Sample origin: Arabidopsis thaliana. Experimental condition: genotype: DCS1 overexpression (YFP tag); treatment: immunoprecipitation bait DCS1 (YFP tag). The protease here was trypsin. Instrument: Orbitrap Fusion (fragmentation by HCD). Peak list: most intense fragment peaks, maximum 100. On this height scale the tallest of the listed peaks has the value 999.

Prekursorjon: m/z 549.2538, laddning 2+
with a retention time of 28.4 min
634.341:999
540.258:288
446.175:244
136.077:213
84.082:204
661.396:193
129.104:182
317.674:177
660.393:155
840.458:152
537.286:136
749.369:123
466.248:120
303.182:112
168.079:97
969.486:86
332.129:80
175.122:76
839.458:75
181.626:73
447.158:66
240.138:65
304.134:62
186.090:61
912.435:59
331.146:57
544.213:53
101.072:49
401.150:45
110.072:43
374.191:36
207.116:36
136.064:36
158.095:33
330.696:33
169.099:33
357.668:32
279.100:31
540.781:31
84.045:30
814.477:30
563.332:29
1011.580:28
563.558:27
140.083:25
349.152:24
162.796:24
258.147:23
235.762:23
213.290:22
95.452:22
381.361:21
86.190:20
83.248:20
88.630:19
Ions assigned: 175.122 is y1 +R; 303.182 is y3 +GA; 466.248 is y4 +Y; 537.286 is y5 +A; 634.341 is y6 +P; 317.674 is y6++; 749.369 is y7 +D; 912.435 is y8 +Y; 186.090 is b2 +QG; 349.152 is b3 +Y; 168.079 is b2-H2O; 331.146 is b3-H2O; 332.129 is b3-NH3; 446.175 is b4-H2O; 447.158 is b4-NH3; 544.213 is b5-NH3; 101.072 is a1; 158.095 is a2; 540.258 is precursor-H2O++; 169.099 is int(PA); 279.100 is int(YD); 84.045 is immonium Q-NH3; 136.077 is immonium Y
Leading candidate: QGYDPAYGAR [firm, 99%]
Modifications: none | Mass error: -0.7 ppm | Explained intensity: 63% | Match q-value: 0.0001